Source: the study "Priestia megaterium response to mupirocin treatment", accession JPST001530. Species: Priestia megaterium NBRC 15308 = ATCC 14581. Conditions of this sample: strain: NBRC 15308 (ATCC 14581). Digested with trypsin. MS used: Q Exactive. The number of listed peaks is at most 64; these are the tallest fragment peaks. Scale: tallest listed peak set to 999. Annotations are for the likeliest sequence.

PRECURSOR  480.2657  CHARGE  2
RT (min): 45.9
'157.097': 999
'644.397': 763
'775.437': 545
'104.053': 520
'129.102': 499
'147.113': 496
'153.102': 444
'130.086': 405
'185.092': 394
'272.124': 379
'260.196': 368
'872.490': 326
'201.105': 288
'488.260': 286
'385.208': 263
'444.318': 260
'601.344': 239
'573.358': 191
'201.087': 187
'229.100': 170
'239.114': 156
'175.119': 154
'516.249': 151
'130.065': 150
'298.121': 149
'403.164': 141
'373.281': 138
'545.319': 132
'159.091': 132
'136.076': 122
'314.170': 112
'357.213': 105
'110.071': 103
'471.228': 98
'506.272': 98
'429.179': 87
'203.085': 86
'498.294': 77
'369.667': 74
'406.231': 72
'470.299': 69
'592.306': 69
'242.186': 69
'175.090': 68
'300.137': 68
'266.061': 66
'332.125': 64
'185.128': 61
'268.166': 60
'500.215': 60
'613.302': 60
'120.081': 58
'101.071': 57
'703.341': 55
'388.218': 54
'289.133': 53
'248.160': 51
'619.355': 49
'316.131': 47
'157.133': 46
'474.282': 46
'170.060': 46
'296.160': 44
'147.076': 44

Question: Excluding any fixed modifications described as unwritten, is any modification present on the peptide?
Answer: None.

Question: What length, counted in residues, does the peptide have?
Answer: 9 residues in total.

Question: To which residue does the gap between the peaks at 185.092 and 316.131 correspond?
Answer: Observed 131.039, residue mass 131.040, matched to methionine (M).

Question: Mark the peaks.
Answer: 147.113 is y1 +K, 260.196 is y2 +L, 373.281 is y3 +L, 444.318 is y4 +A, 573.358 is y5 +E, 644.397 is y6 +A, 775.437 is y7 +M, 872.490 is y8 +P, 185.092 is b2 +SP, 316.131 is b3 +M, 129.102 is y1-H2O, 130.086 is y1-NH3, 242.186 is y2-H2O, 298.121 is b3-H2O, 157.097 is a2, 157.133 is internal-AL-CO, 175.090 is internal-MA-CO, 185.128 is internal-AL, 201.087 is internal-AE, 201.105 is internal-PM-CO, 203.085 is internal-MA, 229.100 is internal-PM, 272.124 is internal-AEA, 296.160 is internal-EAL-H2O, 300.137 is internal-PMA, 314.170 is internal-EAL, 332.125 is internal-MAE, 385.208 is internal-AEAL, 403.164 is internal-MAEA, 429.179 is internal-PMAE, 500.215 is internal-PMAEA, 613.302 is internal-PMAEAL, 104.053 is imm(M)

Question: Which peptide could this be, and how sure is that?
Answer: SPMAEALLK
Certainty: 90%
Runners-up: SPMAEAILK (10%)

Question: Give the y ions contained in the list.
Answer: y1, y2, y3, y4, y5, y6, y7 and y8.

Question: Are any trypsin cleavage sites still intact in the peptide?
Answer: There are none.

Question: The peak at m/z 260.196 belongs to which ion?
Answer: Ion y2 is the peak at m/z 260.196: the last 2 residues (LK), charge 1+.

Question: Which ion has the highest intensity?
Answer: It is a2 at m/z 157.097: the first 2 residues (SP), charge 1+, minus CO.